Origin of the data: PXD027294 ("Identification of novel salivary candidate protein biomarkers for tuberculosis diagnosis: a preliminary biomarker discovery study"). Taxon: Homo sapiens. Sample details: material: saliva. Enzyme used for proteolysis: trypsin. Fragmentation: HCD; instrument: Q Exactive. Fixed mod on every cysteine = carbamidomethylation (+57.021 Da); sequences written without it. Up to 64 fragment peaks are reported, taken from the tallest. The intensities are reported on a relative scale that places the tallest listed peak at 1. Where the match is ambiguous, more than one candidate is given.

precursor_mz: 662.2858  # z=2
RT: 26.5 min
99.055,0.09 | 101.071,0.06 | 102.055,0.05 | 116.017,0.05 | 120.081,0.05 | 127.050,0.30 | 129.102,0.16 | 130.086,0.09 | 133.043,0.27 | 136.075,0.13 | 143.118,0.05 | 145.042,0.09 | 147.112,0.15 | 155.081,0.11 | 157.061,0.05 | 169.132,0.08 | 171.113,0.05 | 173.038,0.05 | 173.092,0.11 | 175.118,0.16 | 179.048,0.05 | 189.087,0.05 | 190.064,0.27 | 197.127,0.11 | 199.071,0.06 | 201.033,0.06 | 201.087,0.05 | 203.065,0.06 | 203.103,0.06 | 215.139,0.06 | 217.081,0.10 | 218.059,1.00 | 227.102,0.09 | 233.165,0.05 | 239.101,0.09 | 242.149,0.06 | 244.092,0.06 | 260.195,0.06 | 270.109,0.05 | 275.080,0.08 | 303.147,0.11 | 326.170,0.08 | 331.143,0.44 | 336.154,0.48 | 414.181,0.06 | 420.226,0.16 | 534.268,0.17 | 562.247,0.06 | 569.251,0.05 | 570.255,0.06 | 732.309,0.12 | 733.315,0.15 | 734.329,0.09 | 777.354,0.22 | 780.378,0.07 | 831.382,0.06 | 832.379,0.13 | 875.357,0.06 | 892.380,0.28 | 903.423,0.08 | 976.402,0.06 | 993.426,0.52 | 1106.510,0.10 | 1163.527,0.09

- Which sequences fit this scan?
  {"CGLTDNENCLK": 0.99}

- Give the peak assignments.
  immonium E (102.055), y1-H2O (129.102), y1-NH3 (130.086), a1 (133.043), int(GL-CO) (143.118), y1 (147.112), int(GL) (171.113), int(TD-CO) (189.087), a2 (190.064), int(LT-H2O) (197.127), int(TD-H2O) (199.071), int(LT) (215.139), int(TD) (217.081), b2 (218.059), int(NE) (244.092), y2 (260.195), int(NC) (275.080), a3 (303.147), b3 (331.143), b4-H2O (414.181), y3 (420.226), y4 (534.268), y6 (777.354), y7-NH3 (875.357), y7 (892.380), y8-NH3 (976.402), y8 (993.426), y9 (1106.510), y10 (1163.527)

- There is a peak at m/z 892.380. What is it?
  Assignment for m/z 892.380: y7, i.e. the last 7 residues (DNENCLK), charge 1+.

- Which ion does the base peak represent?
  m/z 218.059 is identified as b2, representing the first 2 residues (CG), charge 1+.

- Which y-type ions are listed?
  y1, y2, y3, y4, y6, y7, y8, y9 and y10.

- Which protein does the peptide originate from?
  Mucin-5B (MUC5B, Q9HC84), residues 469 to 479.